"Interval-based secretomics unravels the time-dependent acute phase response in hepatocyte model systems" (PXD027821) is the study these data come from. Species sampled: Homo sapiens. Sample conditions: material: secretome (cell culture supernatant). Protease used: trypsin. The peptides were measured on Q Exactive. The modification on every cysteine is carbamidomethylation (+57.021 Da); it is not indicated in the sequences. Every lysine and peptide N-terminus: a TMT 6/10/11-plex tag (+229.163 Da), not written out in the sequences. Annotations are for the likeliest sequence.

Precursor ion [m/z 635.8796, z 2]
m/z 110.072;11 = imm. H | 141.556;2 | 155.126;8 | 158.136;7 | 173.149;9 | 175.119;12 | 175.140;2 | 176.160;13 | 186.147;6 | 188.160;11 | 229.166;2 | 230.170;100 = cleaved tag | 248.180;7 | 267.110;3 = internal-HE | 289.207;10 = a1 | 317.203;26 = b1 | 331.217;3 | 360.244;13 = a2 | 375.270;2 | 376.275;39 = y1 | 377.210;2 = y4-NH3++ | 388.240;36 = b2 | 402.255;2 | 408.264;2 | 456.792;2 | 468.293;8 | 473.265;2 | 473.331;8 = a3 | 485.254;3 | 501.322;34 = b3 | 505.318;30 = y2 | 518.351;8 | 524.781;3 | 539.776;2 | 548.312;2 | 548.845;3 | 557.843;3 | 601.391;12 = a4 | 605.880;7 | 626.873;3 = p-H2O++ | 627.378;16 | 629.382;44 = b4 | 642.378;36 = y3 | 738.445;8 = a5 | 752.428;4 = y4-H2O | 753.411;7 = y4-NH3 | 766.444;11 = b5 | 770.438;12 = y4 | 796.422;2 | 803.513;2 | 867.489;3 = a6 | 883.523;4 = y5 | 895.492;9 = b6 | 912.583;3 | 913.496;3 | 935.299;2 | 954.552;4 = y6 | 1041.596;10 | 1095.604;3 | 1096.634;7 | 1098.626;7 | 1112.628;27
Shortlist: {"SALQHEK": "98%"}
Mods: only the fixed ones; Elemental formula: C50[13C]8H97N13[15N]2O16; Calculated mass: 1269.7447 Da; Error: -0.0 ppm; Intensity explained: 69%; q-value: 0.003; Species: Homo sapiens; Measured neutral mass: 1269.745 Da; Stretches of unproven order: none